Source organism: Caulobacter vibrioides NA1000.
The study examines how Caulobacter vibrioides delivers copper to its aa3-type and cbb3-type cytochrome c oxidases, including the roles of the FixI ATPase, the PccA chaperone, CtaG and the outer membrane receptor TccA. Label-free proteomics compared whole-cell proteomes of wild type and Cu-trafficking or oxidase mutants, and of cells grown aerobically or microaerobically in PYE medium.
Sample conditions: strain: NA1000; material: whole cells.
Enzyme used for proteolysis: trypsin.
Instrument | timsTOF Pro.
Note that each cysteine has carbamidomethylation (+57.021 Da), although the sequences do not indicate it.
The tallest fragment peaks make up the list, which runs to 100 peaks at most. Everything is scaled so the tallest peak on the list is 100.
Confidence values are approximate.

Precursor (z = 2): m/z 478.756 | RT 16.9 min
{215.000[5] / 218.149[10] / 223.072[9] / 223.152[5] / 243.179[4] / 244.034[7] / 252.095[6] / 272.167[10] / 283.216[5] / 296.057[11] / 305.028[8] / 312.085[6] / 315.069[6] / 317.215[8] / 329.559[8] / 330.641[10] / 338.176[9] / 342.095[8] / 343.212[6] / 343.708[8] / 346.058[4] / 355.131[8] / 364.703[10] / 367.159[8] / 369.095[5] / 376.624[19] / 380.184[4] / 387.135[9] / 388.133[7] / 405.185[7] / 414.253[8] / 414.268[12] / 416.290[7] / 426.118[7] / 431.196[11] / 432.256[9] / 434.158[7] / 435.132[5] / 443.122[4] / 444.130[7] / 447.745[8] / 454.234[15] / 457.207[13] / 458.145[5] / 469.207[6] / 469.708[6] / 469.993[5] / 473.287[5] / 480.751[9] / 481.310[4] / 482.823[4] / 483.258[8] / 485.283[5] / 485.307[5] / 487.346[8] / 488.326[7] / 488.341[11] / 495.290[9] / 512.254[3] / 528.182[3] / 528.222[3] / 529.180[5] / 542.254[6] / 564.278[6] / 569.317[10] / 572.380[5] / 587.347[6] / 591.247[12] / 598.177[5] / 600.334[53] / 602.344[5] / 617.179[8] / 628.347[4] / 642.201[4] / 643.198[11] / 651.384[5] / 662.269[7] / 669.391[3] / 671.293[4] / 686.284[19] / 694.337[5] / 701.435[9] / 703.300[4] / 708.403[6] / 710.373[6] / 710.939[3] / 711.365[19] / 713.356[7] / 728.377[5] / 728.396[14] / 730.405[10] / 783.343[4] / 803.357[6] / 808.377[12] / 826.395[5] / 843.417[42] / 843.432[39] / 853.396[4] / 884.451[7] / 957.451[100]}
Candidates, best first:
* LDQDAPVAK, 0.99
Matched intensity: 20%
Bonds covered: 7 of 8
Protein: NAD(P)H dehydrogenase (quinone) (CCNA_00833, B8H1H5)
Taxon: Caulobacter vibrioides
Order not shown by the fragments: A8-K9
Fragment ions: y2 = 218.149 | y3 = 317.215 | y7++ = 364.703 | y4 = 414.268 | y5 = 485.307 | y6 = 600.334 | y7-H2O = 710.373 | y7-NH3 = 711.365 | y7 = 728.396 | y8-NH3 = 826.395 | y8 = 843.417